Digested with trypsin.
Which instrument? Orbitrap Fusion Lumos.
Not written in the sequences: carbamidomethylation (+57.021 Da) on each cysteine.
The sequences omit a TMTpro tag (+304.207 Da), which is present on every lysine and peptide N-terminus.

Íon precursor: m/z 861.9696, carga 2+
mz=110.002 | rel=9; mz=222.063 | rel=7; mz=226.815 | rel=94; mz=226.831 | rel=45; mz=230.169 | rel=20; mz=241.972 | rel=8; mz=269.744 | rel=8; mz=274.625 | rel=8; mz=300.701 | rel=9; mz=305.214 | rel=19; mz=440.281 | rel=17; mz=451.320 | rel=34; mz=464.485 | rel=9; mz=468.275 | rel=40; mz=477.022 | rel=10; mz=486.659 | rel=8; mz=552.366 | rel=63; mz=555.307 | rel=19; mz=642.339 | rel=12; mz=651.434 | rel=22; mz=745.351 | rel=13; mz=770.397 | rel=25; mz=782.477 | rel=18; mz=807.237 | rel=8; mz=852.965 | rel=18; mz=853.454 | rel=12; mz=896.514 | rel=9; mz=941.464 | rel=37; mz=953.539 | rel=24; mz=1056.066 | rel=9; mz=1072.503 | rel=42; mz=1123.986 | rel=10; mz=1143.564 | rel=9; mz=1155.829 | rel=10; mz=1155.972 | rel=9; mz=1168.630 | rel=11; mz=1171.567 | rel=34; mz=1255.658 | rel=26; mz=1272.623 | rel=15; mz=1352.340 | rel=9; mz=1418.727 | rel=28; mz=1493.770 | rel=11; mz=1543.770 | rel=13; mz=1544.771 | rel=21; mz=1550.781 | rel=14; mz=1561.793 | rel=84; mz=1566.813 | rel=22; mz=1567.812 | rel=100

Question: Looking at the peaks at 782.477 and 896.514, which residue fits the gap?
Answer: Gap 114.037: asparagine (N), residue mass 114.043.

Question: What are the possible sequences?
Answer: YSSQGNMVTK
How sure: firm, 99%

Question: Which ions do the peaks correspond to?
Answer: 552.37 = y2; 1072.50 = b7; 468.28 = b1; 941.46 = b6; 1171.57 = b8; 451.32 = y1; 1255.66 = y9; 770.40 = b4; 953.54 = y6; 651.43 = y3; 305.21 = tag ion; 555.31 = b2; 852.97 = prec-H2O++; 782.48 = y4; 440.28 = a1; 1272.62 = b9; 642.34 = b3; 853.45 = prec-NH3++; 1168.63 = y8; 896.51 = y5

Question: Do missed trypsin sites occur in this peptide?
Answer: The peptide contains none.